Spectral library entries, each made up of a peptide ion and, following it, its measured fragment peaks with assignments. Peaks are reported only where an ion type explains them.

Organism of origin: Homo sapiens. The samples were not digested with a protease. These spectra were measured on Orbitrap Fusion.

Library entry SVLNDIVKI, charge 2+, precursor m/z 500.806
1000.604 / 67 (prec)
869.507 / 13 (b8)
814.503 / 100 (y7)
797.477 / 2 (y7-17)
741.415 / 7 (b7)
723.405 / 3 (b7-18)
701.418 / 21 (y6)
683.408 / 2 (y6-18)
642.345 / 4 (b6)
587.378 / 5 (y5)
472.352 / 3 (y4)
456.247 / 4 (LNDI internal)
442.231 / 5 (VLND internal)
435.258 / 3 (b8^2)
414.235 / 2 (b4)
407.756 / 9 (y7^2)
359.265 / 6 (y3)
343.162 / 23 (LND internal)
300.193 / 4 (b3)
260.197 / 23 (y2)
243.171 / 2 (y2-17)
230.077 / 7 (ND internal)
229.119 / 3 (DI internal)
228.170 / 4 (VK internal)
228.135 / 3 (LN internal)
201.124 / 4 (DI-28 internal)
187.108 / 28 (b2)
159.113 / 64 (a2)
132.102 / 9 (y1)
114.091 / 4 (y1-18)
87.055 / 3 (N immonium)
86.097 / 43 (L/I immonium)
84.081 / 8 (K-17 immonium)
Est. probability: 0.99

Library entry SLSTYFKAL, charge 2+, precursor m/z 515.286
1029.565 / 73 (prec)
898.465 / 11 (b8)
829.447 / 79 (y7)
827.434 / 7 (b7)
811.437 / 2 (y7-18)
742.415 / 15 (y6)
641.367 / 13 (y5)
552.269 / 2 (b5)
534.255 / 2 (b5-18)
510.272 / 3 (YFKA internal)
499.218 / 3 (STYF internal)
478.304 / 10 (y4)
439.236 / 2 (YFK internal)
415.227 / 2 (y7^2)
406.219 / 2 (y7-18^2)
371.194 / 4 (b4-18)
352.151 / 3 (STY internal)
334.140 / 9 (STY-18 internal)
331.234 / 9 (y3)
288.156 / 4 (b3)
276.172 / 11 (FK internal)
270.146 / 4 (b3-18)
265.118 / 1 (TY internal)
237.124 / 3 (TY-28 internal)
203.139 / 6 (y2)
201.124 / 34 (b2)
200.139 / 2 (KA internal)
189.087 / 4 (ST internal)
185.129 / 2 (y2-18)
183.113 / 2 (b2-18)
173.129 / 100 (a2)
171.077 / 4 (ST-18 internal)
161.092 / 2 (ST-28 internal)
136.076 / 23 (Y immonium)
132.102 / 12 (y1)
120.081 / 10 (F immonium)
86.096 / 52 (L/I immonium)
84.081 / 8 (K-17 immonium)
Est. probability: 0.99

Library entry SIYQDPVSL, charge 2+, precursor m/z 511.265
1021.523 / 6 (prec)
890.425 / 39 (b8)
872.415 / 16 (b8-18)
862.429 / 1 (a8)
821.404 / 11 (y7)
803.392 / 100 (b7)
785.382 / 10 (b7-18)
775.400 / 8 (a7)
704.325 / 12 (b6)
686.313 / 1 (b6-18)
658.341 / 3 (y6)
607.273 / 30 (b5)
590.250 / 1 (b5-17)
589.263 / 6 (b5-18)
530.283 / 9 (y5)
504.210 / 1 (YQDP internal)
502.259 / 2 (prec-18^2)
492.245 / 7 (b4)
440.214 / 2 (QDPV internal)
415.255 / 13 (y4)
407.156 / 29 (YQD internal)
399.189 / 3 (DPVS internal)
397.245 / 4 (y4-18)
364.187 / 6 (b3)
346.176 / 1 (b3-18)
341.145 / 1 (QDP internal)
312.156 / 4 (DPV internal)
292.130 / 20 (YQ internal)
284.161 / 7 (PVS internal)
277.154 / 1 (IY internal)
266.150 / 3 (PVS-18 internal)
244.093 / 6 (QD internal)
219.134 / 93 (y2)
213.087 / 3 (DP internal)
201.124 / 22 (b2)
197.129 / 5 (PV internal)
187.108 / 2 (VS internal)
185.092 / 2 (DP-28 internal)
173.128 / 47 (a2)
169.134 / 10 (PV-28 internal)
136.076 / 29 (Y immonium)
132.102 / 41 (y1)
101.071 / 2 (Q immonium)
86.096 / 42 (L/I immonium)
84.044 / 1 (Q-17 immonium)
Est. probability: 0.99

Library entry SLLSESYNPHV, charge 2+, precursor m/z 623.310
1245.612 / 100 (prec)
1045.496 / 33 (y9)
1027.485 / 3 (y9-18)
932.411 / 41 (y8)
915.390 / 2 (y8-17)
914.400 / 3 (y8-18)
894.421 / 3 (b8)
845.380 / 12 (y7)
827.368 / 2 (y7-18)
780.379 / 2 (b7)
762.367 / 1 (b7-18)
716.337 / 15 (y6)
629.304 / 7 (y5)
617.314 / 1 (b6)
530.284 / 2 (b5)
512.272 / 2 (b5-18)
466.242 / 5 (y4)
401.240 / 2 (b4)
352.199 / 16 (y3)
314.208 / 6 (b3)
255.145 / 8 (y2)
235.119 / 7 (PH internal)
217.082 / 1 (SE internal)
207.124 / 2 (PH-28 internal)
201.124 / 15 (b2)
173.129 / 22 (a2)
136.076 / 1 (Y immonium)
110.071 / 2 (H immonium)
86.096 / 8 (L/I immonium)
Est. probability: 0.99

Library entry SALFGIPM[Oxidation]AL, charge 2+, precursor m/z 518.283
904.454 / 4 (b9)
764.399 / 9 (y7)
617.333 / 5 (y6)
589.334 / 40 (b6)
571.323 / 8 (b6-18)
561.340 / 9 (a6)
560.307 / 3 (y5)
476.250 / 9 (b5)
458.241 / 4 (b5-18)
447.227 / 100 (y4)
419.229 / 6 (b4)
383.227 / 5 (y4-64)
350.176 / 4 (y3)
318.181 / 2 (LFG internal)
316.133 / 10 (PM[Oxidation]A internal)
272.161 / 10 (b3)
261.160 / 2 (LF internal)
245.095 / 23 (PM[Oxidation] internal)
233.164 / 3 (LF-28 internal)
203.139 / 6 (y2)
159.076 / 10 (b2)
132.102 / 8 (y1)
131.081 / 7 (a2)
120.081 / 6 (F immonium)
86.095 / 28 (L/I immonium)
Est. probability: 0.99